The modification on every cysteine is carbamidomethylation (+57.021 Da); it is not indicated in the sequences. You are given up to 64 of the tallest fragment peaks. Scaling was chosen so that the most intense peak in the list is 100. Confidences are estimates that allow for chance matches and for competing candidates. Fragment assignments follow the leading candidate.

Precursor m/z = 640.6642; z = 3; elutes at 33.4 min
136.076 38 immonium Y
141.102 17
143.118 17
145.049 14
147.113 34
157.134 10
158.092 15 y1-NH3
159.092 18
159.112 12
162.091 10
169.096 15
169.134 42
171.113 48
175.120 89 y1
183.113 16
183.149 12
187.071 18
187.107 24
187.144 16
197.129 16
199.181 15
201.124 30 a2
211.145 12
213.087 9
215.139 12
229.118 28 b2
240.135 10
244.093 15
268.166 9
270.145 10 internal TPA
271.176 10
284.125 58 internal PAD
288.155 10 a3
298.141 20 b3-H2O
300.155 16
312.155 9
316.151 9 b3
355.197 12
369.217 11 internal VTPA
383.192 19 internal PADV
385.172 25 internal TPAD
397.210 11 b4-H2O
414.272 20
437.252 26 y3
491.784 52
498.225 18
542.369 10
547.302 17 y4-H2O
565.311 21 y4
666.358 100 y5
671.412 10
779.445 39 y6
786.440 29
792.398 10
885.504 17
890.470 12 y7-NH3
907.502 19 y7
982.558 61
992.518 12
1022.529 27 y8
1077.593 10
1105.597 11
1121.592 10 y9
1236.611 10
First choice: IDSVTPADVDQITQYVR
Conf.: firm
Modifications: none | Formula: C83H134N22O30 | Calculated monoisotopic mass: 1918.9636 Da | Bond coverage: 10 of 16 | Observed mass: 1918.971 Da | Stretches of unproven order: I1-D2, V4-D8, Y15-V16

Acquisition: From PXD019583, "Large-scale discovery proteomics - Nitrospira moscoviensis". Species sampled: Nitrospira moscoviensis. Sample details: strain: M-1; genome: NZ_CP011801.1; material: cells; medium: NOB mineral salts medium with nitrite; setting: membrane bioreactor, steady state; extract: membrane protein fraction (DDM solubilised). Enzymatic digestion was performed using trypsin. The spectra were recorded on Q Exactive.